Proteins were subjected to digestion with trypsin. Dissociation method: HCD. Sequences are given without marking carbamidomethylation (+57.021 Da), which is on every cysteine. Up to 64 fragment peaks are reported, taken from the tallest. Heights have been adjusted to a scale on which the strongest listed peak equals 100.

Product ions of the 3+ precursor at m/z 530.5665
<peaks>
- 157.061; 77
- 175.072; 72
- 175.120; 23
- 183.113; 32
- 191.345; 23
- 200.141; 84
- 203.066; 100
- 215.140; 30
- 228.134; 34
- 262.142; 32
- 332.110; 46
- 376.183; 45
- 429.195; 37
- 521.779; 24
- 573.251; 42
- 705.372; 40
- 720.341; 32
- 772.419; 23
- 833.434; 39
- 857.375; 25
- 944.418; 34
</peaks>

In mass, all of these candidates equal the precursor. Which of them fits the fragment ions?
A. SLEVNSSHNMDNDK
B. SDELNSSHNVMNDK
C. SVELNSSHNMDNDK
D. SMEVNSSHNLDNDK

B, that is, SDELNSSHNVMNDK. Tally of matched b and y ions: 2 for A, 8 for B, 2 for C and 2 for D.

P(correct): 99%
Peak identities:
262.142: y2
376.183: y3
720.341: y6
429.195: y7^2
944.418: y8
573.251: y10^2
203.066: b2
332.110: b3
175.072: a2
200.141: int(LN-28)
228.134: int(LN)